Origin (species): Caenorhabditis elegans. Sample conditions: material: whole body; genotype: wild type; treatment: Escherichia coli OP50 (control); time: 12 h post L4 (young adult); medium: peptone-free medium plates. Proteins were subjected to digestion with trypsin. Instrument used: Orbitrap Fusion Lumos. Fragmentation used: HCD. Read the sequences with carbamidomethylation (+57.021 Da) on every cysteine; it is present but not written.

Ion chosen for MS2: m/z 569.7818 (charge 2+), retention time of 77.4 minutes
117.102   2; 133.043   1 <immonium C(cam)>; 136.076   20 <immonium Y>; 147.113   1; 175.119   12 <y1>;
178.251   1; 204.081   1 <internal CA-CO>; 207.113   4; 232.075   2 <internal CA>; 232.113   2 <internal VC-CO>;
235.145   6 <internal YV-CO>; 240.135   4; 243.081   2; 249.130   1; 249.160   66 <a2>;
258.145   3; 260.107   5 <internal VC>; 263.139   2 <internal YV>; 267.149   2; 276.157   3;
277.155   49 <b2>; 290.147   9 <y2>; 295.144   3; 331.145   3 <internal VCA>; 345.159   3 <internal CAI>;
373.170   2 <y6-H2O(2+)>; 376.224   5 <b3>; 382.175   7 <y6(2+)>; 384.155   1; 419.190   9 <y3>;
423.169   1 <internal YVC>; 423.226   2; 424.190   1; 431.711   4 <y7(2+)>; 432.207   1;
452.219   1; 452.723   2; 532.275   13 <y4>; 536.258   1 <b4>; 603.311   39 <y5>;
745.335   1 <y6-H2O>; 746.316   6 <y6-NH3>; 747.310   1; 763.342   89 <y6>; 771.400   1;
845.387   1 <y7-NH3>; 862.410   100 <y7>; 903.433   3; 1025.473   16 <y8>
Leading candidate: LYVCAIEDR
Certainty: high, 99%
Other contenders: -
Modifications: only the fixed ones; Elemental formula: C49H79N13O16S; Monoisotopic mass: 1137.5488 Da; Share of listed intensity explained: 92%; Bonds covered: 8 of 8; Precursor neutral mass: 1137.549 Da